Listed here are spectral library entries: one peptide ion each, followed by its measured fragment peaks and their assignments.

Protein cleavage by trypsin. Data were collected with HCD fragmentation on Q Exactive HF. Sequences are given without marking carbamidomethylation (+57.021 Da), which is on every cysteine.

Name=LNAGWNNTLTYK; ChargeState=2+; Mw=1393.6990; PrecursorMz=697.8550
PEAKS
120.081[18]
129.102[30] y1-H2O
130.066[7]
130.086[17] y1-NH3
136.075[33] imm. Y
141.066[6]
141.102[7]
147.113[34] y1
158.092[19] internal NA-CO
159.076[8]
159.091[51] imm. W
169.096[5]
175.119[10]
177.102[10]
183.113[38]
186.087[24] internal NA
200.139[19] a2
201.123[9]
205.097[6]
211.107[30] b2-NH3
213.087[10]
228.134[100] b2
229.093[11] internal NN
237.123[7]
243.108[8] internal NAG
254.150[6]
299.171[16] b3
310.176[28] y2
311.172[13]
339.165[10] b4-NH3
356.194[6] b4
411.224[36] y3
429.187[6] internal NAGW
497.251[8]
511.751[7] y8-NH3++
524.308[19] y4
590.267[6]
625.358[17] y5
651.318[9]
652.325[10]
670.385[6]
726.426[27]
739.396[27] y6
780.363[6]
781.365[7]
836.413[13] y7-NH3
839.516[6]
853.440[74] y7
967.446[10]
990.483[6]
1022.495[5] y8-NH3
1039.521[33] y8
1050.510[6]
1078.526[5] y9-H2O
1079.519[7] y9-NH3
1082.461[7]
1096.540[70] y9
1150.557[6] y10-NH3
1167.578[56] y10
1177.565[6]
1264.605[6] y11-NH3
1267.700[9]
1281.621[13] y11
1292.588[8]
Chance of being right: 99%